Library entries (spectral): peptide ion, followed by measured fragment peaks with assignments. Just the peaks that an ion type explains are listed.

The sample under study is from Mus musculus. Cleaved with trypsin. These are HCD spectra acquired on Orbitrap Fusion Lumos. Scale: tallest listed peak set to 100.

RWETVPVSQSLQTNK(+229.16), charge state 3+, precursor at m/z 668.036
1170.588  11% "b10+"; 1152.578  13% "b10-H2O+"; 1142.594  11% "a10+";
1083.558  7% "b9+"; 1055.564  11% "a9+"; 955.498  16% "b8+";
938.490  12% "b8-H2O+ iso1"; 937.488  11% "b8-H2O+"; 927.505  8% "a8+";
919.539  11% "y6+"; 868.468  37% "b7+"; 841.475  37% "a7+ iso1";
840.472  35% "a7+"; 832.509  10% "y5+"; 719.425  45% "y4+";
702.399  24% "y4-NH3+"; 701.414  14% "y4-H2O+"; 672.346  100% "b5+";
654.339  7% "b5-H2O+"; 644.351  39% "a5+"; 591.366  69% "y3+";
573.278  19% "b4+"; 533.277  26% "b9-H2O++"; 490.319  49% "y2+";
472.230  8% "b3+"; 376.276  53% "y1+"; 351.211  10% "y4-H2O++";
284.160  8% "int. PVS"; 266.150  10% "int. PVS-H2O"; 230.170  61% "whole tag";
216.098  14% "int. SQ"; 198.087  6% "int. SQ-H2O"; 197.128  12% "int. VP";
169.133  18% "int. VP-CO"
Confidence: 0.99

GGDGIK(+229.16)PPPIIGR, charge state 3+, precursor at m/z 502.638
757.440  13% "b6+"; 749.466  100% "y7+"; 732.440  9% "y7-NH3+";
729.445  6% "a6+"; 652.414  45% "y6+"; 638.919  3% "y10++";
635.388  9% "y6-NH3+"; 555.361  45% "y5+"; 553.866  26% "y8++";
538.335  3% "y5-NH3+"; 528.371  13% "int. GIK(+229.16)"; 458.309  5% "y4+";
455.318  4% "int. K(+229.16)P"; 421.281  5% "int. PPII"; 375.237  5% "y7++";
345.225  6% "y3+"; 328.199  4% "y3-NH3+"; 326.711  16% "y6++";
308.197  5% "int. PPI"; 287.099  9% "b4+"; 278.184  7% "y5++";
230.170  78% "whole tag"; 230.077  10% "b3+"; 211.144  6% "int. PI";
195.113  4% "int. PP"; 183.149  5% "int. PI-CO"; 175.119  5% "y1+";
173.056  4% "int. GD"
Confidence: 0.99

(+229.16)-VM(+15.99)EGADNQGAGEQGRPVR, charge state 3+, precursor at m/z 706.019
1009.518  9% "y10-NH3+"; 898.441  3% "b7-CH4SO+"; 881.459  11% "y8-NH3+";
848.401  6% "b6+"; 824.431  3% "y7-NH3+"; 811.881  3% "y16-H2O++";
784.403  12% "b6-CH4SO+"; 756.369  6% "y15++"; 733.375  4% "b5+";
712.418  4% "y6+"; 684.685  100% "p-CH4SO+++"; 669.375  3% "b5-CH4SO+";
634.826  24% "y12++"; 626.311  6% "y12-NH3++"; 567.335  4% "y5-NH3+";
513.777  5% "y10++"; 371.240  7% "y3+"; 356.714  4% "y6++";
329.238  5% "b1+"; 301.243  18% "a1+"; 230.170  8% "whole tag";
175.119  6% "y1+"
Confidence: 0.99